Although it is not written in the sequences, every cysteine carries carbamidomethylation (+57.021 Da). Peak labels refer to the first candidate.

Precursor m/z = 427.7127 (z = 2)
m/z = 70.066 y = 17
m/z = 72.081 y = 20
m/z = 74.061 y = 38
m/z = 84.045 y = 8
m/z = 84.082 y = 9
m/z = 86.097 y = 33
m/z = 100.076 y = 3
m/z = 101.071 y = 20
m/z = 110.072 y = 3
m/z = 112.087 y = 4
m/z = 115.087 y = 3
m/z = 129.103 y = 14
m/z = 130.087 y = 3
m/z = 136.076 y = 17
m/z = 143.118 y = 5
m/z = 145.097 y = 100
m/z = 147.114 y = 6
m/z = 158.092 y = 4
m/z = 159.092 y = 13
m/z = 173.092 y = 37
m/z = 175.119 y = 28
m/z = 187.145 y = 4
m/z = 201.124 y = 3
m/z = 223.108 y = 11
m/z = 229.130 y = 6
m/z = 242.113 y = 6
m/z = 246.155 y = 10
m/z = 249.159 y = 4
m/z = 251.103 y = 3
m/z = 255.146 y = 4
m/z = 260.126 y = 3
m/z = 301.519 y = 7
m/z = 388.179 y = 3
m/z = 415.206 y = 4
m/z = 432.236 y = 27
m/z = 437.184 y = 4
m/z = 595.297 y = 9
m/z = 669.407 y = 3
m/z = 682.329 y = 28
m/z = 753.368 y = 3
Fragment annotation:
  175.119 y1
  246.155 y2
  432.236 y3
  595.297 y4
  682.329 y5
  753.368 y6
  173.092 b2
  260.126 b3
  158.092 y1-NH3
  229.130 y2-NH3
  415.206 y3-NH3
  242.113 b3-H2O
  74.061 a1
  145.097 a2
  223.108 internal SY-CO
  251.103 internal SY
  437.184 internal SYW
  112.087 immonium R-NH3
  136.076 immonium Y
  159.092 immonium W
Peptide call: TASYWAR
Match probability: 0.99
Mods: none
Chemical formula: C39H55N11O11
Calculated mass: 853.4083 Da
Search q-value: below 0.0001
Neutral mass: 853.411 Da
Residues the ladder does not order: none

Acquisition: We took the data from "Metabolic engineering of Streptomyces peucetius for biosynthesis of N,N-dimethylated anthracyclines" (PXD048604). Species of origin: Streptomyces peucetius subsp. caesius. Cleavage enzyme: trypsin. Acquisition: HCD on Q Exactive HF.